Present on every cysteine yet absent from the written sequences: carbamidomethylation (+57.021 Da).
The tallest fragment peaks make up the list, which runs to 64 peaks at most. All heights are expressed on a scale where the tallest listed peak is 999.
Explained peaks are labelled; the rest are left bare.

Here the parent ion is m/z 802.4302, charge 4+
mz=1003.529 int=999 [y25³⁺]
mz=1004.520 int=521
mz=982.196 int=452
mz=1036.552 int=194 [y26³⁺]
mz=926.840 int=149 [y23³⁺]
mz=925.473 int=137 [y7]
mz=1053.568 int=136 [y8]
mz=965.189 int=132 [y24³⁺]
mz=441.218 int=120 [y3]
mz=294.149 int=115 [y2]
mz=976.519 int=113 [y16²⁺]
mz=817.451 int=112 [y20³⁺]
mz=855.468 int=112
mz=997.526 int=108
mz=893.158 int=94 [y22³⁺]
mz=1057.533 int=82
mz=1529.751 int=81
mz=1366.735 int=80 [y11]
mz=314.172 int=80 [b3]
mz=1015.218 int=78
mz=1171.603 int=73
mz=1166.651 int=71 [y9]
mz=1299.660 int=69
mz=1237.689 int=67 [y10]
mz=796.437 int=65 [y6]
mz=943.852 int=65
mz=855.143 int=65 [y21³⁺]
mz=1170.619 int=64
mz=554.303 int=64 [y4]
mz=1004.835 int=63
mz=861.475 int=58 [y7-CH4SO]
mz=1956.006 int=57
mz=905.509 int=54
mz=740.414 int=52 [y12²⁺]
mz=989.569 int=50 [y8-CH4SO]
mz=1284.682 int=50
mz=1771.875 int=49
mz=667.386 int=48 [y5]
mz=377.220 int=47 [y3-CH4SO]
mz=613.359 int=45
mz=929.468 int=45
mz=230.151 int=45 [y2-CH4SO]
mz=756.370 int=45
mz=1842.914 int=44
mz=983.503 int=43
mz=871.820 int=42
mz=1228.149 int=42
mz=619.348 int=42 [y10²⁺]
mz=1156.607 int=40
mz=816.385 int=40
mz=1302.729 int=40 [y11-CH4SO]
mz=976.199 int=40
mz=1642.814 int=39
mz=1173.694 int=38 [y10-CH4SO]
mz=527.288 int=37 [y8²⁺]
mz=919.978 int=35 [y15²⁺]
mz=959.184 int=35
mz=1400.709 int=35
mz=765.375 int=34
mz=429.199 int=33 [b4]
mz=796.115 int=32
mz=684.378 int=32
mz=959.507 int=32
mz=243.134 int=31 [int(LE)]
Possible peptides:
1. VVDDTNITRLQLETEIEALKEELLFM(ox)K (near certain, 99%)
Modified residues: oxidation on M26
Formula: C141H236N34O48S
Theoretical neutral mass: 3205.6792 Da
Mass error: +3.9 ppm
From protein: Keratin, type I cytoskeletal 18 (Krt18, P05784)
Residues: 181-207

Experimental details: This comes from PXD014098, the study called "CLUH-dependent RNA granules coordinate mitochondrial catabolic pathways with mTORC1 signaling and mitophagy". The sample comes from Mus musculus. Recorded for this sample: material: primary hepatocytes; genotype: liver-specific Cluh knockout. Digestion: trypsin. Instrument = Q Exactive; fragmentation = HCD.